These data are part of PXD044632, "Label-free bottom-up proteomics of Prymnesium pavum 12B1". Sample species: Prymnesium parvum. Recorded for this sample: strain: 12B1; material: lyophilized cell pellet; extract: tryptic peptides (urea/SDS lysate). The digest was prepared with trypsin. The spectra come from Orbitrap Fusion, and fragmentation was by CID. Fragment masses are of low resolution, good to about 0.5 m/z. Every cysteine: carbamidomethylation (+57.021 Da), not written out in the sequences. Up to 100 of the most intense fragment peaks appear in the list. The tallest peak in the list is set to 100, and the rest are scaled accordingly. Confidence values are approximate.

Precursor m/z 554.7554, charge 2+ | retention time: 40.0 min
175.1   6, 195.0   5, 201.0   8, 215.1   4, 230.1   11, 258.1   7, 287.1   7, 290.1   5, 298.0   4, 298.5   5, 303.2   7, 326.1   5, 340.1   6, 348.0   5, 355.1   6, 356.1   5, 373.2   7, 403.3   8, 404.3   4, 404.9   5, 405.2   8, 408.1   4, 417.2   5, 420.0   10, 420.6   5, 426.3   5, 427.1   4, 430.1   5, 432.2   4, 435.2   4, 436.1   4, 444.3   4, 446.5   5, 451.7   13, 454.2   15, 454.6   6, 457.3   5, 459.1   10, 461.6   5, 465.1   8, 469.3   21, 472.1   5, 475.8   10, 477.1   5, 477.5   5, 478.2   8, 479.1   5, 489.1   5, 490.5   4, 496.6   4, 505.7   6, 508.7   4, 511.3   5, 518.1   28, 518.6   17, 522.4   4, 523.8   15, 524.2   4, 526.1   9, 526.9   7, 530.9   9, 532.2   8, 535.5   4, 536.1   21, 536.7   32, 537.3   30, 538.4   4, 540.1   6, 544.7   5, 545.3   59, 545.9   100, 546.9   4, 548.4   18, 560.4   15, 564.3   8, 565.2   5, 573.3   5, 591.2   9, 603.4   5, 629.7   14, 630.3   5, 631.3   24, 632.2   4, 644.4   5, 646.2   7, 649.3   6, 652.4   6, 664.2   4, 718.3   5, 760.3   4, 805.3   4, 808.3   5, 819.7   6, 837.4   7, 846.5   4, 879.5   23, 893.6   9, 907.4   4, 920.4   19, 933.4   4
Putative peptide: TSSDSIIDDR (confidence 99%)
Modified residues: none | Elemental formula: C43H73N13O21 | Calculated monoisotopic mass: 1107.5044 Da | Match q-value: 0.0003 | Neutral mass: 1107.496 Da | Order not shown by the fragments: T1-S2, S3-D4
Peak assignments:
175.1 → y1
290.1 → y2
405.2 → y3
518.1 → y4
631.3 → y5
718.3 → y6
920.4 → y8
478.2 → b5
591.2 → b6
451.7 → y8-H2O++
258.1 → b3-H2O
373.2 → b4-H2O
573.3 → b6-H2O
545.9 → prec-H2O++
632.2 → y5 isotope